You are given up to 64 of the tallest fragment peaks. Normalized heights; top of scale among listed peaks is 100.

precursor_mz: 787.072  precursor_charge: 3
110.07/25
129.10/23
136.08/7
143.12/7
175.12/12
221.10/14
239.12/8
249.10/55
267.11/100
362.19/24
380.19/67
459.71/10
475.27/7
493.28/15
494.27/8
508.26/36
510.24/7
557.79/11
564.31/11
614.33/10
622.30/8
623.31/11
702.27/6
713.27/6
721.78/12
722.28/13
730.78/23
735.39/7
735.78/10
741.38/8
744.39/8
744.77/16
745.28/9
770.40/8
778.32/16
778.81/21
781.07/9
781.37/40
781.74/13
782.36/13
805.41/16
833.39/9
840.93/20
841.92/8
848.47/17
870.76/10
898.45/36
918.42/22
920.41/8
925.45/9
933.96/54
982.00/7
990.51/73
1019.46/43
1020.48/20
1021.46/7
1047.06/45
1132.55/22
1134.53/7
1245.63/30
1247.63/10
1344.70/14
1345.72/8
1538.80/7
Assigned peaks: 175.12 y1; 508.26 y4; 918.42 y8; 459.71 y8^2+; 1019.46 y9; 510.24 y9^2+; 1132.55 y10; 1245.63 y11; 623.31 y11^2+; 1344.70 y12; 741.38 y13^2+; 1538.80 y14; 805.41 y15^2+; 840.93 y16^2+; 898.45 y17^2+; 933.96 y18^2+; 990.51 y19^2+; 1047.06 y20^2+; 267.11 b2; 380.19 b3; 493.28 b4; 564.31 b5; 557.79 b11^2+; 614.33 b12^2+; 925.45 y18-NH3^2+; 982.00 y19-NH3^2+; 249.10 b2-H2O; 362.19 b3-H2O; 475.27 b4-H2O; 239.12 a2; 781.07 p-H2O^3+; 110.07 H immonium
Sequences that fit:
#1 EHILADAAGHVLITHGTDTMTR 99%
Monoisotopic mass: 2358.1750 Da; Intensity explained: 68%; Backbone bonds with an ion: 15 of 21; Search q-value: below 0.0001; Source protein: Asparaginase (C3Y92_17475, A0A4P6HQ78); Residues the ladder does not order: E1-H2, H15-D18, T19-T21

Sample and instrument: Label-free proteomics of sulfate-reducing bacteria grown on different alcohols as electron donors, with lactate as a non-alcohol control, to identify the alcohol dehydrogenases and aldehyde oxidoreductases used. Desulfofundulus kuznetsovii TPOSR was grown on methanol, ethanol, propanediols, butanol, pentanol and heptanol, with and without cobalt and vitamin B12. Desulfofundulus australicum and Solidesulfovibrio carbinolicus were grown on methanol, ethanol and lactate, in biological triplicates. Recorded for this sample: material: cells; genotype: wild type; treatment: electron donor: methanol; dose: 20 mM; medium: sulfate basal medium with cobalt and vitamin B12; time: mid-exponential phase. The peptides come from proteins digested with trypsin. MS2 spectra: HCD, acquired on Orbitrap Exploris 480.